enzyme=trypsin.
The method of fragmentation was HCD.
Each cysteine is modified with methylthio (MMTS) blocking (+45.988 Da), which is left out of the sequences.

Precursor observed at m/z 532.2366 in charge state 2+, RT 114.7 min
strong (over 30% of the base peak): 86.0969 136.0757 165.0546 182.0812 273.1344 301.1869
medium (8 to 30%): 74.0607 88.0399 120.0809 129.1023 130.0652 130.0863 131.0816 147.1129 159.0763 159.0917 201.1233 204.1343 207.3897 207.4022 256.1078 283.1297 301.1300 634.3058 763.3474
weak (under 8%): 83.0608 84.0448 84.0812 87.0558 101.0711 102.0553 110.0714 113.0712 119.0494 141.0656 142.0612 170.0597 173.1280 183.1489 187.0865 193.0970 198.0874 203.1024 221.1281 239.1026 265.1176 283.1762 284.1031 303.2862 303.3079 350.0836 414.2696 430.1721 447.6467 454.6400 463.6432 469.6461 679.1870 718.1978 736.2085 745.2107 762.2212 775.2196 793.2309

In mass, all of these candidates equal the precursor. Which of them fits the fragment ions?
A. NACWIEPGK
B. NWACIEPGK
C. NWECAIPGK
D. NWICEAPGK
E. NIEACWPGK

Candidate C.

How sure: 0.99
Peak labels:
m/z 147.11: y1
m/z 204.13: y2
m/z 301.19: y3
m/z 414.27: y4
m/z 634.31: y6
m/z 763.35: y7
m/z 301.13: b2
m/z 430.17: b3
m/z 129.10: y1-18
m/z 130.09: y1-17
m/z 283.18: y3-18
m/z 284.10: b2-17
m/z 87.06: a1
m/z 273.13: a2
m/z 350.08: ECA internal
m/z 84.04: immonium E-18
m/z 84.08: immonium K-17
m/z 86.10: immonium L/I
m/z 102.06: immonium E
m/z 159.09: immonium W